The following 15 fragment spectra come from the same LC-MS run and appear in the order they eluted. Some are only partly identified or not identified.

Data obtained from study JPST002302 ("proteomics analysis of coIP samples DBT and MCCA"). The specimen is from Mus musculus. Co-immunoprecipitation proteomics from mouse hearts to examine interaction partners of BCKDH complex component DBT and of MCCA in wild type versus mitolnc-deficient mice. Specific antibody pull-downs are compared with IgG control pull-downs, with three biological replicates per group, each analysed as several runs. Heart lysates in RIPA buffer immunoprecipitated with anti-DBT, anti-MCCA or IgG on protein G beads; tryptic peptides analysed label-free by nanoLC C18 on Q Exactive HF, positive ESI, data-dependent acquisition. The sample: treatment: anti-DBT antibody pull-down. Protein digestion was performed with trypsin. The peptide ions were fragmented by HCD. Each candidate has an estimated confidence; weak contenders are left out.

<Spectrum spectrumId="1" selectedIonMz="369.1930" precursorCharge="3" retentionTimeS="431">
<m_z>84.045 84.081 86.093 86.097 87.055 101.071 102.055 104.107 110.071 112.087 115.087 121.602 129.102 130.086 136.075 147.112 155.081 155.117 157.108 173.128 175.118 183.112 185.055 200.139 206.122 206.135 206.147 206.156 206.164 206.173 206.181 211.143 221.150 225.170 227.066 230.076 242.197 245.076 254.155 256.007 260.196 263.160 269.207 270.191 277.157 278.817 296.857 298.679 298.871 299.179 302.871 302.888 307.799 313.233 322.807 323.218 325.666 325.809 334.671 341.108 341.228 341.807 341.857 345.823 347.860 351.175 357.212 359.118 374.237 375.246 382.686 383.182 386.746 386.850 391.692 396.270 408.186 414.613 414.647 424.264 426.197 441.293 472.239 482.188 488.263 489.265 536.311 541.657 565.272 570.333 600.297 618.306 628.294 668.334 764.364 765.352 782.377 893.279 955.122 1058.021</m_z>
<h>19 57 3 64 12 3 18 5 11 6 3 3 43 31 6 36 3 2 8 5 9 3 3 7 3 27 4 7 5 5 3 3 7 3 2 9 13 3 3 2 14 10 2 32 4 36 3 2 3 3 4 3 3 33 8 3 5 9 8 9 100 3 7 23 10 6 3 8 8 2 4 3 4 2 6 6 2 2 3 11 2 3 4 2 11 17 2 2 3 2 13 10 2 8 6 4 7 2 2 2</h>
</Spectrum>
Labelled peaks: 147.112 is y1 +K, 260.196 is y2 +I, 374.237 is y3 +N, 489.265 is y4 +N[Deamidated], 618.306 is y5 +E, 270.191 is b2 +RL, 341.228 is b3 +A, 488.263 is b4 +M[Oxidation], 129.102 is y1-H2O, 130.086 is y1-NH3, 357.212 is y3-NH3, 472.239 is y4-NH3, 600.297 is y5-H2O, 323.218 is b3-H2O, 424.264 is b4-CH4SO, 668.334 is b6-CH4SO, 782.377 is b7-CH4SO, 242.197 is a2, 313.233 is a3, 347.860 is precursor-CH4SO(3+), 227.066 is internal EN[Deamidated]-H2O, 230.076 is internal N[Deamidated]N, 245.076 is internal EN[Deamidated], 341.108 is internal EN[Deamidated]N-H2O, 359.118 is internal EN[Deamidated]N, 84.045 is imm(E-H2O), 84.081 is imm(K-NH3), 86.097 is imm(L/I), 87.055 is imm(N), 102.055 is imm(E), 112.087 is imm(R-NH3)
Match: RLAM[Oxidation]EN[Deamidated]NIK
Reliability: highly likely
Elemental formula: C45H80N14O16S; Neutral mass: 1104.557 Da

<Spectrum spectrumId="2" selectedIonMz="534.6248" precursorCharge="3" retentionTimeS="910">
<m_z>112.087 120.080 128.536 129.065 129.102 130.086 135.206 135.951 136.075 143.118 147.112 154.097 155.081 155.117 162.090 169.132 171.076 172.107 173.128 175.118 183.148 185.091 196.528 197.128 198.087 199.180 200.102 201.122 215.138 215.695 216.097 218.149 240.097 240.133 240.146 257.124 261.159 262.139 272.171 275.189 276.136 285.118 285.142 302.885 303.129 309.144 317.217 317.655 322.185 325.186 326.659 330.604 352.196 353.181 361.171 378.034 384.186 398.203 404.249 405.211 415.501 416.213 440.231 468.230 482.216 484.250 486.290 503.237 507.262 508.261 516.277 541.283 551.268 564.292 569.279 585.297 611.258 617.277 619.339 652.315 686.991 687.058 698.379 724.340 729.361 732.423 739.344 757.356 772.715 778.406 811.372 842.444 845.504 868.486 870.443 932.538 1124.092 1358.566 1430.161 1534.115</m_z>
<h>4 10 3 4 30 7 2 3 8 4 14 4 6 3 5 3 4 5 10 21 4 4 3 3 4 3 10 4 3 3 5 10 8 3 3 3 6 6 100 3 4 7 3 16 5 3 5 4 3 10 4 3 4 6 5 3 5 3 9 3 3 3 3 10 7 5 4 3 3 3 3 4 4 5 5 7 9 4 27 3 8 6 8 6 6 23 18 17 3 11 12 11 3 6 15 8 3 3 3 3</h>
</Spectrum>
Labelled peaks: 147.112 is y1 +K, 218.149 is y2 +A, 317.217 is y3 +V, 404.249 is y4 +S, 619.339 is y6 +SQ, 732.423 is y7 +L, 845.504 is y8 +L, 932.538 is y9 +S, 240.146 is b2 +[Delta:H(2)C(2)]-RG, 468.230 is b4 +NN, 569.279 is b5 +T, 285.142 is b5(2+), 757.356 is b7 +TS, 870.443 is b8 +L, 129.102 is y1-H2O, 130.086 is y1-NH3, 201.122 is y2-NH3, 551.268 is b5-H2O, 276.136 is b5-H2O(2+), 652.315 is b6-H2O, 326.659 is b6-H2O(2+), 739.344 is b7-H2O, 541.283 is a5, 729.361 is a7, 842.444 is a8, 285.118 is internal SQS-H2O, 303.129 is internal SQS, 416.213 is internal LSQS, 112.087 is imm(R-NH3)
Match: [Delta:H(2)C(2)]-RGNNTTSLLSQSVAK
Reliability: highly likely
Neutral mass: 1600.853 Da

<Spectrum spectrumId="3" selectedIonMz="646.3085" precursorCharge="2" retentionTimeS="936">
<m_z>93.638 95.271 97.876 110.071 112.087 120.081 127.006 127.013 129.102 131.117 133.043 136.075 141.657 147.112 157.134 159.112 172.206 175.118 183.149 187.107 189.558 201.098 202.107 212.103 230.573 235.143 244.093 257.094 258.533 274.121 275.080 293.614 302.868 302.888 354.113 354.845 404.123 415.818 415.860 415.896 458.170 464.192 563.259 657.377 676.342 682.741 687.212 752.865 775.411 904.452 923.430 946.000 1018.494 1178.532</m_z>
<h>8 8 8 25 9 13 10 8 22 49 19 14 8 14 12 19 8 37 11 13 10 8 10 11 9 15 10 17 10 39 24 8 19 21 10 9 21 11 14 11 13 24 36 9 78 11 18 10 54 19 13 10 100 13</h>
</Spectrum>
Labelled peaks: 175.118 is y1 +R, 464.192 is y3 +C[Carbamidomethyl]E, 563.259 is y4 +V, 676.342 is y5 +L, 775.411 is y6 +V, 904.452 is y7 +Q[Deamidated], 1018.494 is y8 +N, 1178.532 is y9 +C[Carbamidomethyl], 274.121 is b2 +IC[Carbamidomethyl], 404.123 is internal C[Carbamidomethyl]NQ[Deamidated], 112.087 is imm(R-NH3), 133.043 is imm(C(cam))
Match: IC[Carbamidomethyl]NQ[Deamidated]VLVC[Carbamidomethyl]ER
Reliability: almost certain
Elemental formula: C52H90N16O18S2; Neutral mass: 1290.602 Da

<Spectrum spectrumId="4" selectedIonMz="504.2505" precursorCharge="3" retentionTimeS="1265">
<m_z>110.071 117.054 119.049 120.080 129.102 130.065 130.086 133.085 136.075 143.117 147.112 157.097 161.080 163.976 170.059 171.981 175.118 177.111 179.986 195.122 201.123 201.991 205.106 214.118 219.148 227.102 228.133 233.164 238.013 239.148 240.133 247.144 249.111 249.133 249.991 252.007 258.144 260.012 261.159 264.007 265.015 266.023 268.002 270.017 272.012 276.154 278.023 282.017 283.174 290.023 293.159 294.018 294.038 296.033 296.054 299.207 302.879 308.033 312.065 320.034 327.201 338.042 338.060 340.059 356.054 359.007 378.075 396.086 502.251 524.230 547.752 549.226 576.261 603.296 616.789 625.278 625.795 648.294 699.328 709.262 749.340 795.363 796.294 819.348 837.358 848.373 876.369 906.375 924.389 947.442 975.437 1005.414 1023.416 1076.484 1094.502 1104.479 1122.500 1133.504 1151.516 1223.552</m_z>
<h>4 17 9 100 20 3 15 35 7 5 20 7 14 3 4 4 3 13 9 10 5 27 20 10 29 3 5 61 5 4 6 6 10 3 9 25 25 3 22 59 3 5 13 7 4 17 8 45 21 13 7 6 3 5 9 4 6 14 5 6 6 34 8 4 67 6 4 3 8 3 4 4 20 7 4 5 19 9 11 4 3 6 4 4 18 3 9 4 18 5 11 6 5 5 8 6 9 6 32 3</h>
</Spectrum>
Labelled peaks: 147.112 is y1 +K, 276.154 is y2 +E, 524.230 is y4 +PE[Cation:Na], 625.278 is y5 +T, 837.358 is y7 +PD, 924.389 is y8 +S, 1094.502 is y10 +GL, 547.752 is y10(2+), 1151.516 is y11 +G, 576.261 is y11(2+), 625.795 is y12(2+) +V, 699.328 is y13(2+) +F, 261.159 is b2 +IF, 129.102 is y1-H2O, 130.086 is y1-NH3, 258.144 is y2-H2O, 819.348 is y7-H2O, 906.375 is y8-H2O, 1076.484 is y10-H2O, 1133.504 is y11-H2O, 616.789 is y12-H2O(2+), 233.164 is a2, 214.118 is internal VGG, 228.133 is internal GGL, 327.201 is internal VGGL, 120.080 is imm(F)
Match: IFVGGLSPDTPEEK + a sodium ion in place of a proton (+21.982 Da) (site open)
Reliability: highly likely
Neutral mass: 1509.730 Da

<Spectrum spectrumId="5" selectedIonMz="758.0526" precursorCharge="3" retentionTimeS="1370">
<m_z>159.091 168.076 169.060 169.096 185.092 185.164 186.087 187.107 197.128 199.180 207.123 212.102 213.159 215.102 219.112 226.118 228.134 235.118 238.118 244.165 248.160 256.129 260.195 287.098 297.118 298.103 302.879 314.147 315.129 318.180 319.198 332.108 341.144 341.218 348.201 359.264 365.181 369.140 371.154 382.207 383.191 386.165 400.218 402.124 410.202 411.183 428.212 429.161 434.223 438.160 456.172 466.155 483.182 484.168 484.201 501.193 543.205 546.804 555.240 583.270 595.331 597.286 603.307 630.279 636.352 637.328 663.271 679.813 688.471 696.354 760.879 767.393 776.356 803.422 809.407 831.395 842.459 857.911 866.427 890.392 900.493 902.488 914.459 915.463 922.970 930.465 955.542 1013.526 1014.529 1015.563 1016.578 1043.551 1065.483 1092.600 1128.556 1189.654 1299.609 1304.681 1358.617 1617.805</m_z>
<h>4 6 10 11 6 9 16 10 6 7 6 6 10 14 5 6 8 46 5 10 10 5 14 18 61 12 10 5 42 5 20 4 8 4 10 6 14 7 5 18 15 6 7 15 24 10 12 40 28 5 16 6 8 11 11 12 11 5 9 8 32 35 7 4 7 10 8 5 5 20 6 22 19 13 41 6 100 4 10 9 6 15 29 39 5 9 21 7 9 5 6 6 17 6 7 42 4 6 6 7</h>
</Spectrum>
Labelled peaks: 260.195 is y2 +LK, 359.264 is y3 +V, 842.459 is y7, 955.542 is y8 +L, 1092.600 is y9 +H, 546.804 is y9(2+), 1189.654 is y10 +P, 595.331 is y10(2+), 1304.681 is y11 +D, 760.879 is y13(2+) +SE, 1617.805 is y14 +P, 809.407 is y14(2+), 866.427 is y15(2+) +N, 922.970 is y16(2+) +I, 696.354 is y18(3+) +Q[Deamidated]I, 186.087 is b2 +QG, 315.129 is b3 +Q[Deamidated], 428.212 is b4 +I, 857.911 is y15-NH3(2+), 914.459 is y16-NH3(2+), 168.076 is b2-H2O, 169.060 is b2-NH3, 297.118 is b3-H2O, 298.103 is b3-NH3, 410.202 is b4-H2O, 411.183 is b4-NH3, 637.328 is b6-H2O, 1065.483 is b10-H2O, 400.218 is a4, 185.092 is internal PS, 185.164 is internal VL-CO, 207.123 is internal PH-CO, 212.102 is internal NP, 213.159 is internal VL, 226.118 is internal PQ, 228.134 is internal IN, 235.118 is internal PH, 332.108 is internal SED, 341.218 is internal IIN, 348.201 is internal PHL, 429.161 is internal PSED, 484.201 is internal PQEE, 583.270 is internal PQEEV, 663.271 is internal PSEDPH
Match: QGQ[Deamidated]IINPSEDPHLPQEEVLK
Reliability: more likely than not
Lower-ranked matches: Q[Deamidated]GQIINPSEDPHLPQEEVLK - less likely
These differ only in where the modification sits.
Neutral mass: 2271.136 Da

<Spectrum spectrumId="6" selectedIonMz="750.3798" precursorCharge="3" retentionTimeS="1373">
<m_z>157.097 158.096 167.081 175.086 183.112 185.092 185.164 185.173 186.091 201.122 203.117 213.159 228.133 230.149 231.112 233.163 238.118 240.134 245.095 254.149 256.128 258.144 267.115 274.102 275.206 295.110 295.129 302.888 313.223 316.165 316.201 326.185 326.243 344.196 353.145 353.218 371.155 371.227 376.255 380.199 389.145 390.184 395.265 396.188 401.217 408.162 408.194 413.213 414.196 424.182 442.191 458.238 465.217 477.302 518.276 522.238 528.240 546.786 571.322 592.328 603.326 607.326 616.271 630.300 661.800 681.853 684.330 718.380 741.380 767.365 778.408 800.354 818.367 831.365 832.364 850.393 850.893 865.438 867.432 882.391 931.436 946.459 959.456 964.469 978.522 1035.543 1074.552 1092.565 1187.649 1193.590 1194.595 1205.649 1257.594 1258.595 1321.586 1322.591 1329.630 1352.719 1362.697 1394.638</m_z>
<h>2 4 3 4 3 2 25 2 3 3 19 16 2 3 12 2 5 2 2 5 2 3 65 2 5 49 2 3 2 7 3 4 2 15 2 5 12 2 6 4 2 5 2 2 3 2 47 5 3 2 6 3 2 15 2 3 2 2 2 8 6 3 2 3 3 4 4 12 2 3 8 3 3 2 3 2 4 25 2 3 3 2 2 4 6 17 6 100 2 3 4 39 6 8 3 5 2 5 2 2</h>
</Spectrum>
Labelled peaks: -
Match: unassigned
Neutral mass: 2248.118 Da

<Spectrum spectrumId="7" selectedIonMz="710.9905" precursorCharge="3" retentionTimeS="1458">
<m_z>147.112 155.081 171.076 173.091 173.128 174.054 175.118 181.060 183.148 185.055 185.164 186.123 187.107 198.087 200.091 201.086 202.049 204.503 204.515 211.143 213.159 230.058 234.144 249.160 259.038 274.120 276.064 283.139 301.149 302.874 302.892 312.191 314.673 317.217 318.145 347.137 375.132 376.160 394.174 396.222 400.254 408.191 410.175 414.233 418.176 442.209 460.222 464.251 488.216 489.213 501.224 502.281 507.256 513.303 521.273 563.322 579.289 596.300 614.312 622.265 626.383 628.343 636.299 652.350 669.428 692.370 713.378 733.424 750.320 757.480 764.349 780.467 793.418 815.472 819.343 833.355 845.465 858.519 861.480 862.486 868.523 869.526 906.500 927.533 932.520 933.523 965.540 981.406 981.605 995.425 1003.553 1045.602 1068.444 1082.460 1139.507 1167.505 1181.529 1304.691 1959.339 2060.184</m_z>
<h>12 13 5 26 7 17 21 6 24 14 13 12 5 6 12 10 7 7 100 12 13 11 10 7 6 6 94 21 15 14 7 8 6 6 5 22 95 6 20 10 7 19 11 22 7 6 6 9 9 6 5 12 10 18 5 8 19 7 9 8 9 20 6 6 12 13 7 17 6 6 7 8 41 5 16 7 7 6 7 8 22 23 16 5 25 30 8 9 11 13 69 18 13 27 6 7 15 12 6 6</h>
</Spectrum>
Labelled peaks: 147.112 is y1 +K, 234.144 is y2 +S, 394.174 is y3 +C[Carbamidomethyl], 507.256 is y4 +I, 636.299 is y5 +E, 764.349 is y6 +Q, 995.425 is y8 +GC[Propionamide], 1082.460 is y9 +S, 1181.529 is y10 +V, 274.120 is b2 +LC[Carbamidomethyl], 418.176 is b4 +GS, 622.265 is b6 +GF, 750.320 is b7 +Q, 376.160 is y3-H2O, 489.213 is y8-H2O(2+), 819.343 is b8-H2O
Match: LC[Carbamidomethyl]GSGFQSIVSGC[Propionamide]QEIC[Carbamidomethyl]SK
Reliability: about even
Neutral mass: 2129.950 Da

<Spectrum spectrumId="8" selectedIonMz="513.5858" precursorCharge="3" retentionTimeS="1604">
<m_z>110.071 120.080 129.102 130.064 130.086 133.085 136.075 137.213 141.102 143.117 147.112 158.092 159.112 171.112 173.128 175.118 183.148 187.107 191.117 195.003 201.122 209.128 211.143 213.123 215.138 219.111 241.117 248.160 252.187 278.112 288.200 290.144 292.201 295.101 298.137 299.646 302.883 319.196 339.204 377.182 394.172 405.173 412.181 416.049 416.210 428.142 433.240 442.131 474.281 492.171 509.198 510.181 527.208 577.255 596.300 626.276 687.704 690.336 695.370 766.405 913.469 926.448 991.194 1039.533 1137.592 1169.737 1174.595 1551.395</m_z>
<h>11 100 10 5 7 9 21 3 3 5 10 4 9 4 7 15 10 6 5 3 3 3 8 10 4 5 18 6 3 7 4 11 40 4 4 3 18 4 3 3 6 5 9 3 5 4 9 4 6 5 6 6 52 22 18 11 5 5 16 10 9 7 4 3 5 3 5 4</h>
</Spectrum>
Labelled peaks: 147.112 is y1 +K, 248.160 is y2 +T, 319.196 is y3 +A, 433.240 is y4 +N, 596.300 is y5 +Y, 695.370 is y6 +V, 766.405 is y7 +A, 913.469 is y8 +F, 241.117 is b2 +[Delta:H(2)C(2)]-VD, 298.137 is b3 +G, 412.181 is b4 +N, 527.208 is b5 +D, 626.276 is b6 +V, 129.102 is y1-H2O, 130.086 is y1-NH3, 416.210 is y4-NH3, 290.144 is y5-NH3(2+), 394.172 is b4-H2O, 509.198 is b5-H2O, 510.181 is b5-NH3, 213.123 is a2, 143.117 is internal AV-CO, 171.112 is internal AV, 191.117 is internal FA-CO, 219.111 is internal FA, 278.112 is internal YN, 377.182 is internal VYN, 120.080 is imm(F), 136.075 is imm(Y)
Match: [Delta:H(2)C(2)]-VDGNDVFAVYNATK
Reliability: highly likely
Neutral mass: 1537.736 Da

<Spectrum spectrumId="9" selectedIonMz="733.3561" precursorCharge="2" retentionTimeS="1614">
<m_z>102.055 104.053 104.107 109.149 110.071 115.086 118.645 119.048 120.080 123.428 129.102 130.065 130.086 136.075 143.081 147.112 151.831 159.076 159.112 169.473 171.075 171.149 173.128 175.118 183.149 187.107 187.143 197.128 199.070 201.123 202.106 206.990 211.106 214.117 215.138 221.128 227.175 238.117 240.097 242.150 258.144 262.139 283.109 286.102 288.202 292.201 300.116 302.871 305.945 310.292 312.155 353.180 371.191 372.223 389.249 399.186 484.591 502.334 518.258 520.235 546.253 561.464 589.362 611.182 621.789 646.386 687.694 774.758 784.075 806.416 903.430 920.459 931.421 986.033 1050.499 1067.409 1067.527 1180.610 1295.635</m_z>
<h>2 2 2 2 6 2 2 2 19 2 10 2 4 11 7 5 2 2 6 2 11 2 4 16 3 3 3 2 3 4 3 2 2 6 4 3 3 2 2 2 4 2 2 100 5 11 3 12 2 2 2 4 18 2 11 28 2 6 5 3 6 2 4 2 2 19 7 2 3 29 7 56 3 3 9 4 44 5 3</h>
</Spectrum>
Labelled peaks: 175.118 is y1 +R, 288.202 is y2 +I, 389.249 is y3 +T, 502.334 is y4 +L, 589.362 is y5 +S, 646.386 is y6 +G, 806.416 is y7 +C[Carbamidomethyl], 920.459 is y8 +N, 1067.527 is y9 +F, 1180.610 is y10 +L, 1295.635 is y11 +D, 171.075 is b2 +[Delta:H(2)C(2)]-SG, 286.102 is b3 +D, 399.186 is b4 +L, 546.253 is b5 +F, 372.223 is y3-NH3, 903.430 is y8-NH3, 1050.499 is y9-NH3, 143.081 is a2, 371.191 is a4, 518.258 is a5, 173.128 is internal SL-CO, 187.143 is internal LT-CO, 197.128 is internal LT-H2O, 201.123 is internal SL, 215.138 is internal LT, 258.144 is internal GSL, 120.080 is imm(F)
Match: [Delta:H(2)C(2)]-SGDLFNC[Carbamidomethyl]GSLTIR
Reliability: highly likely
Neutral mass: 1464.698 Da

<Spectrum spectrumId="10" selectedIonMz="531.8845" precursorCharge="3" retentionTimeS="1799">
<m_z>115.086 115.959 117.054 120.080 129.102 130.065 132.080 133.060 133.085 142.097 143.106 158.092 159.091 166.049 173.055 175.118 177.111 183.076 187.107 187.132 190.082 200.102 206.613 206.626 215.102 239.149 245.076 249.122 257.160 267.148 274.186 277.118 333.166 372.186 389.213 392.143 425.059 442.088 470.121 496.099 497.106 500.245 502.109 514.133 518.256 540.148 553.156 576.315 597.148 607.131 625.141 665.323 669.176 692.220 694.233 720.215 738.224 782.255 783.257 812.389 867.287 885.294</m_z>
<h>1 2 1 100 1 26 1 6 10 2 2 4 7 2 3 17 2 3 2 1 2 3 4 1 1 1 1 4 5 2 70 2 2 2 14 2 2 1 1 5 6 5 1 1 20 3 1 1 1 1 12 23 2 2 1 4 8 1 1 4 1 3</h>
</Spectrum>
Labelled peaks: 175.118 is y1 +R, 274.186 is y2 +V, 389.213 is y3 +D, 518.256 is y4 +E, 665.323 is y5 +F, 333.166 is y5(2+), 812.389 is y6 +F, 200.102 is b2 +AQ, 782.255 is b7, 158.092 is y1-NH3, 257.160 is y2-NH3, 372.186 is y3-NH3, 500.245 is y4-H2O, 183.076 is b2-NH3, 187.107 is internal DV-CO, 215.102 is internal DV, 245.076 is internal ED, 249.122 is internal FE-CO, 277.118 is internal FE, 392.143 is internal FED, 120.080 is imm(F), 783.257 is b7+i
Match: AQDTAELFFEDVR with an iron(III) ion in place of three protons (+52.911 Da) (unlocalised)
Reliability: highly likely
Neutral mass: 1592.632 Da

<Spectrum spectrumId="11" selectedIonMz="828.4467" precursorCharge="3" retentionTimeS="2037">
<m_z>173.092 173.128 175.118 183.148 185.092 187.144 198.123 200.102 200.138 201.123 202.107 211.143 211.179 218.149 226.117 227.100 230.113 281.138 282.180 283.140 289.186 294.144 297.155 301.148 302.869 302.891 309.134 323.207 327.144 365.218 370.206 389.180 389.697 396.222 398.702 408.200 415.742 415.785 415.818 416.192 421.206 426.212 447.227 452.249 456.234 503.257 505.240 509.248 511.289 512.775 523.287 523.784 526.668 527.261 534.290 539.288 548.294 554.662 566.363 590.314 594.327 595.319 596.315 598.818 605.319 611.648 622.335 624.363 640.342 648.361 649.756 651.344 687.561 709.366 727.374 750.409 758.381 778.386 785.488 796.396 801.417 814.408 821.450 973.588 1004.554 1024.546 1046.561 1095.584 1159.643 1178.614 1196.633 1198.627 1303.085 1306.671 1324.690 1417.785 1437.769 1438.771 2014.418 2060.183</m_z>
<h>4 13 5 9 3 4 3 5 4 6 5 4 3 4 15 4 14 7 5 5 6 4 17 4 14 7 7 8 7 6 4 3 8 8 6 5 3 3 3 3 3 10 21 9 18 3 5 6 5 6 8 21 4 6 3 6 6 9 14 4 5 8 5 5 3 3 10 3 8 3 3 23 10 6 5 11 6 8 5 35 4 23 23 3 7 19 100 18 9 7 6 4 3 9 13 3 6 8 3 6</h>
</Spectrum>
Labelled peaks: 218.149 is y2 +AK, 289.186 is y3 +A, 452.249 is y4 +Y, 523.287 is y5 +A, 594.327 is y6 +A, 651.344 is y7 +G, 750.409 is y8 +V, 821.450 is y9 +A, 1046.561 is y11 +PQ, 523.784 is y11(2+), 1159.643 is y12 +I, 327.144 is b2 +[Acetyl]-HF, 426.212 is b3 +V, 527.261 is b4 +T, 640.342 is b5 +I, 727.374 is b6 +S, 814.408 is b7 +S, 456.234 is b8(2+) +P, 1024.546 is b9 +L, 512.775 is b9(2+), 1095.584 is b10 +A, 548.294 is b10(2+), 1196.633 is b11 +T, 598.818 is b11(2+), 1324.690 is b12 +Q, 1437.769 is b13 +I, 200.138 is y2-H2O, 201.123 is y2-NH3, 309.134 is b2-H2O, 408.200 is b3-H2O, 509.248 is b4-H2O, 622.335 is b5-H2O, 709.366 is b6-H2O, 796.396 is b7-H2O, 398.702 is b7-H2O(2+), 447.227 is b8-H2O(2+), 539.288 is b10-H2O(2+), 1178.614 is b11-H2O, 1306.671 is b12-H2O, 173.092 is internal AT, 183.148 is internal PL-CO, 185.092 is internal SP, 198.123 is internal PQ-CO, 200.102 is internal QA, 211.143 is internal PL, 226.117 is internal PQ, 230.113 is internal TQ, 282.180 is internal PLA, 283.140 is internal ATQ-H2O, 297.155 is internal PQA, 301.148 is internal ATQ, 396.222 is internal PQAV, 511.289 is internal PLATQ, 1438.771 is b13+i
Match: [Acetyl]-HFVTISSPLATQIPQAVGAAYAAK
Reliability: highly likely
Elemental formula: C114H179N29O33; Neutral mass: 2482.318 Da

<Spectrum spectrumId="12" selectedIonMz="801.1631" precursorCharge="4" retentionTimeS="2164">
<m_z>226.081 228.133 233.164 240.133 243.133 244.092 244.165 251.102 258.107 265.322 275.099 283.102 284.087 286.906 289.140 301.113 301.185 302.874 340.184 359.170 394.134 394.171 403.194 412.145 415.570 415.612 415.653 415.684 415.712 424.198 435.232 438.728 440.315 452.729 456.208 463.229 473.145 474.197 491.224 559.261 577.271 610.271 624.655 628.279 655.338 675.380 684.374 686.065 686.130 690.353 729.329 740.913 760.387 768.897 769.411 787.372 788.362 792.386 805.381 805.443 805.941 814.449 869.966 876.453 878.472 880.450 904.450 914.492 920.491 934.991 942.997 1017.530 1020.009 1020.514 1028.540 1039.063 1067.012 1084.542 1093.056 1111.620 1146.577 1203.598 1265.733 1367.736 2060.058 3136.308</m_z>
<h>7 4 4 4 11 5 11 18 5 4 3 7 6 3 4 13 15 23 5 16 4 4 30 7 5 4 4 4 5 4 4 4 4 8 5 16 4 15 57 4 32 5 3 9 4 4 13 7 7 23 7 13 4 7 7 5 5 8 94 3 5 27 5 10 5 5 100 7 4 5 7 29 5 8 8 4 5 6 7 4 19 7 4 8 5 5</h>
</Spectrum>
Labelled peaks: 805.381 is y6, 403.194 is y6(2+), 904.450 is y7 +V, 452.729 is y7(2+), 1367.736 is b11, 684.374 is b11(2+), 690.353 is b16(3+), 787.372 is y6-H2O, 788.362 is y6-NH3, 228.133 is internal GVA
Match: NVIQRIFVHYPRQQEC[Carbamidomethyl]GVAVLEQMER with an M+2 precursor
Reliability: about even
Neutral mass: 3200.623 Da (M+2 peak)

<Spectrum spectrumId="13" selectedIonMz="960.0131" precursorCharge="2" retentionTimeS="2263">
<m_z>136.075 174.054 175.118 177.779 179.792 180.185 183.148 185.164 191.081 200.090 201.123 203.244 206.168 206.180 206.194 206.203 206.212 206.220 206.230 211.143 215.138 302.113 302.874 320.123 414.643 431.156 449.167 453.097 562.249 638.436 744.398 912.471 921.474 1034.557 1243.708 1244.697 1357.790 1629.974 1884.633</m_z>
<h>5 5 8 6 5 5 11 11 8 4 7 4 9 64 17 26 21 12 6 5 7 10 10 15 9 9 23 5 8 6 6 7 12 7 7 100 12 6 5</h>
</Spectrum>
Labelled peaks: 175.118 is y1 +R, 921.474 is y7, 1034.557 is y8 +I, 1244.697 is y10 +PL, 1357.790 is y11 +L, 320.123 is b2 +W[Dioxidation]T, 449.167 is b3 +E, 562.249 is b4 +L, 302.113 is b2-H2O, 431.156 is b3-H2O, 191.081 is a1, 183.148 is internal LP-CO, 211.143 is internal LP, 136.075 is imm(Y)
Match: W[Dioxidation]TELLPLIQQYEVVR
Reliability: highly likely
Elemental formula: C89H139N21O26; Neutral mass: 1918.012 Da

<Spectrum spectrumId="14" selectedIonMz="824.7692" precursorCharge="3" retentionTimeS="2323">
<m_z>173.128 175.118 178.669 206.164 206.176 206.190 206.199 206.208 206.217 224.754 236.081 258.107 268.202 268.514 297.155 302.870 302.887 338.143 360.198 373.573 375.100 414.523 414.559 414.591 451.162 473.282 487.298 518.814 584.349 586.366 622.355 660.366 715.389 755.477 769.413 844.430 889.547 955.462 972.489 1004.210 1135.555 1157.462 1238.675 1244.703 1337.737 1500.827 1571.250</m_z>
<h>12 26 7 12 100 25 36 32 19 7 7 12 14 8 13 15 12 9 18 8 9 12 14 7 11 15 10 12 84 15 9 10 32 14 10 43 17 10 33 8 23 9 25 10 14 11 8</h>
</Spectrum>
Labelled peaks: 175.118 is y1 +R, 487.298 is y4 +AQL, 584.349 is y5 +P, 715.389 is y6 +M, 844.430 is y7 +E, 972.489 is y8 +Q, 1135.555 is y9 +Y, 268.202 is b2 +[Delta:H(2)C(2)]-LK, 889.547 is b8, 518.814 is b9(2+) +F, 1238.675 is b11 +SD, 1337.737 is b12 +V, 955.462 is y8-NH3, 660.366 is b12-H2O(2+), 258.107 is internal QE, 297.155 is internal PAQ, 622.355 is internal PNPSLL
Match: [Delta:H(2)C(2)]-LKPNPSLLFSDVYQEMPAQLR
Reliability: more likely than not
Neutral mass: 2471.286 Da

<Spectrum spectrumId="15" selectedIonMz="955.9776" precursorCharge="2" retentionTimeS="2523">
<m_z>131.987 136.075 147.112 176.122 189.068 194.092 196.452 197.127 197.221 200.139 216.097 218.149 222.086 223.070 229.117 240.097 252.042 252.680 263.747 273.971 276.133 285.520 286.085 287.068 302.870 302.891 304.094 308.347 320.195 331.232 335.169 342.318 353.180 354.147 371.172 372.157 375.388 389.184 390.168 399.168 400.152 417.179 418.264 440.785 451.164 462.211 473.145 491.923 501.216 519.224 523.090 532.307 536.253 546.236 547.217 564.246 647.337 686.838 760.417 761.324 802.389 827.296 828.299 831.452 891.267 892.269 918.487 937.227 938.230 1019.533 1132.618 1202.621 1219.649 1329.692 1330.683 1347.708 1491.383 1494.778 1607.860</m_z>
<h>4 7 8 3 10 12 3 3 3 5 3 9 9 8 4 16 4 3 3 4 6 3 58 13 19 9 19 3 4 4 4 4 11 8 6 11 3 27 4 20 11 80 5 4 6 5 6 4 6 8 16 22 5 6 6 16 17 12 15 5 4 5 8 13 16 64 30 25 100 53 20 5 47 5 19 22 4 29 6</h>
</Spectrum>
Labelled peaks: 147.112 is y1 +K, 218.149 is y2 +A, 331.232 is y3 +L, 418.264 is y4 +S, 532.307 is y5 +N, 647.337 is y6 +D, 760.417 is y7 +L, 831.452 is y8 +A, 918.487 is y9 +S, 1019.533 is y10 +T, 1132.618 is y11 +I, 1219.649 is y12 +S, 1347.708 is y13 +Q, 1494.778 is y14 +F, 1607.860 is y15 +L, 304.094 is b2 +[Acetyl]-M[Oxidation]N, 417.179 is b3 +L, 564.246 is b4 +F, 200.139 is y2-H2O, 1202.621 is y12-NH3, 1329.692 is y13-H2O, 1330.683 is y13-NH3, 240.097 is b2-CH4SO, 286.085 is b2-H2O, 287.068 is b2-NH3, 353.180 is b3-CH4SO, 399.168 is b3-H2O, 400.152 is b3-NH3, 546.236 is b4-H2O, 547.217 is b4-NH3, 761.324 is b6-H2O, 389.184 is a3, 536.253 is a4, 216.097 is internal QS, 229.117 is internal LD, 276.133 is internal FQ
Match: [Acetyl]-M[Oxidation]NLFQSITSALDNSLAK
Reliability: about even
Neutral mass: 1909.941 Da